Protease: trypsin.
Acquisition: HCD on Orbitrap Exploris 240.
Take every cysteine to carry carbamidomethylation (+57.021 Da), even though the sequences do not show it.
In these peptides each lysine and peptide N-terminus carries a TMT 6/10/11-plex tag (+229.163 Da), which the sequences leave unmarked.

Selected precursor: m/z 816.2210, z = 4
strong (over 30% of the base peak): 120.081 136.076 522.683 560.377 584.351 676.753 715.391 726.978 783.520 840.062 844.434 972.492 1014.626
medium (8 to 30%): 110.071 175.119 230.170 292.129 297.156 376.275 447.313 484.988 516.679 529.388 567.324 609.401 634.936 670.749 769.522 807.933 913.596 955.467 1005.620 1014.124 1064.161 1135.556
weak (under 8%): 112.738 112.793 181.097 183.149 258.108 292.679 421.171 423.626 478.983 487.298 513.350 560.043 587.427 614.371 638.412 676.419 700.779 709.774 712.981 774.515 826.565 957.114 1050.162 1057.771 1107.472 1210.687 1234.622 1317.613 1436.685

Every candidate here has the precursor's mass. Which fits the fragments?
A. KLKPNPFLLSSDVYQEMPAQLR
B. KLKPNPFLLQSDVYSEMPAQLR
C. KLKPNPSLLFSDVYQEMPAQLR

Candidate C. Matches (b and y ions) = 23 for A, 11 for B and 29 for C.

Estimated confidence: 99%
Ions assigned:
120.081	immonium F
136.076	immonium Y
175.119	y1
230.170	tag ion
258.108	QE internal
292.129	YQ internal
292.679	y5(2+)
297.156	PAQ internal
421.171	YQE internal
423.626	b5(3+)
484.988	b7(3+)
487.298	y4
522.683	b8(3+)
529.388	b3(2+)
560.377	b9(3+)
567.324	y5-NH3
584.351	y5
587.427	b1
609.401	b10(3+)
634.936	b5(2+)
638.412	b11(3+)
676.753	b12(3+)
709.774	b13(3+)
715.391	y6
726.978	b7(2+)
774.515	b8-H2O(2+)
783.520	b8(2+)
840.062	b9(2+)
844.434	y7
913.596	b10(2+)
955.467	y8-NH3
957.114	b11(2+)
972.492	y8
1005.620	b12-H2O(2+)
1014.626	b12(2+)
1057.771	b3
1064.161	b13(2+)
1135.556	y9
1234.622	y10
1436.685	y12